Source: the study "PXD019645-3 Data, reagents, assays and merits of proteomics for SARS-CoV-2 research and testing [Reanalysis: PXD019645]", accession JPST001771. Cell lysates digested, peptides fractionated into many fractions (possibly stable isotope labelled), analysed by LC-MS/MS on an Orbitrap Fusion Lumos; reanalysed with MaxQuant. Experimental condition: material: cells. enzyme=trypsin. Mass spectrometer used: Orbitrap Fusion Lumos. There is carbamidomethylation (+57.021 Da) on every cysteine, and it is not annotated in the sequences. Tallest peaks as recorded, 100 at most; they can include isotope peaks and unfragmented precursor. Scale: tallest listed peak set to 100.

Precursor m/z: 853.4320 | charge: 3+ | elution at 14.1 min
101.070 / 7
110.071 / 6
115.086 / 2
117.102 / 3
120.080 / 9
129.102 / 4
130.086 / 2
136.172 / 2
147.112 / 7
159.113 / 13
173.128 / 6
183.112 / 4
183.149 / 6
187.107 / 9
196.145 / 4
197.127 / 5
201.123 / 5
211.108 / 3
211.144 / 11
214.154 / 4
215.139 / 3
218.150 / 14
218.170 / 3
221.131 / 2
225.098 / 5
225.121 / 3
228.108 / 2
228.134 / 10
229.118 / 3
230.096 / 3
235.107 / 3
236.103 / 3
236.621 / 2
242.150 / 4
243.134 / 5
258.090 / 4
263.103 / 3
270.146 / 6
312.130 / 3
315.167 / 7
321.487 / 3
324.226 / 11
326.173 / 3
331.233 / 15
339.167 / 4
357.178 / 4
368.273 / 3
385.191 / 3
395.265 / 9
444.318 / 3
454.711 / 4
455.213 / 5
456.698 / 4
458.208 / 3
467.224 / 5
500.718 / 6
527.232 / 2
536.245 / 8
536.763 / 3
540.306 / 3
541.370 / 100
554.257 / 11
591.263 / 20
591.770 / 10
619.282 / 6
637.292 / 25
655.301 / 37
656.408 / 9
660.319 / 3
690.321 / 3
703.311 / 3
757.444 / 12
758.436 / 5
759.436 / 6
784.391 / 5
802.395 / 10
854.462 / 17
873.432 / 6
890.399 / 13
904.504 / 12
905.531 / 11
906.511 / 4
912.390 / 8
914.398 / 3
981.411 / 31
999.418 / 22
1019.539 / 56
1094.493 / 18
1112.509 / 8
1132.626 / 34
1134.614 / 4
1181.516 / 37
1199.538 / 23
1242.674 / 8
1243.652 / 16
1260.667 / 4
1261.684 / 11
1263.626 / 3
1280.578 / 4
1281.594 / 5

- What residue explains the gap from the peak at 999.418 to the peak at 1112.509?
  Gap: 113.091 | Match: leucine or isoleucine (L/I) | Residue mass: 113.084

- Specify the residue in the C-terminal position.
  K, that is, lysine.

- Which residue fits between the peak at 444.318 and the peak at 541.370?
  Difference 97.052, in line with proline (P) (residue mass 97.053).

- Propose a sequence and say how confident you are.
  LESHSTPCSLSVQLDFTDPLLAK [0.99]

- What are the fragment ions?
  101.07: immonium Q, 110.07: immonium H, 120.08: immonium F, 129.10: y1-18, 130.09: y1-17, 147.11: y1, 159.11: int SV-28, 183.15: int PL-28, 187.11: int SV, 201.12: y2-17, 211.14: int PL, 214.15: int QL-28, 215.14: a2, 218.15: y2, 225.10: int SH, 225.12: b2-18, 228.13: int VQ, 229.12: int LD, 230.10: int PC-28, 235.11: int DF-28, 242.15: int QL, 243.13: b2, 258.09: int PC, 263.10: int DF, 312.13: int SHS, 315.17: int SVQ, 324.23: int PLL, 326.17: int DPL, 331.23: y3, 357.18: int QLD, 395.27: int PLLA, 444.32: y4, 456.70: b8^2, 458.21: int PCSL, 467.22: b4, 536.25: b5-18, 541.37: y5, 554.26: b5, 591.26: b11-18^2, 637.29: b6-18, 655.30: b6, 757.44: y7, 904.50: y8, 912.39: b8, 981.41: b9-18, 999.42: b9, 1019.54: y9, 1094.49: b10-18, 1112.51: b10, 1132.63: y10, 1181.52: b11-18, 1199.54: b11, 1242.67: y11-18, 1243.65: y11-17

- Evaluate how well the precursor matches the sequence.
  The error is +0.3 ppm, given a calculated m/z of 853.4317.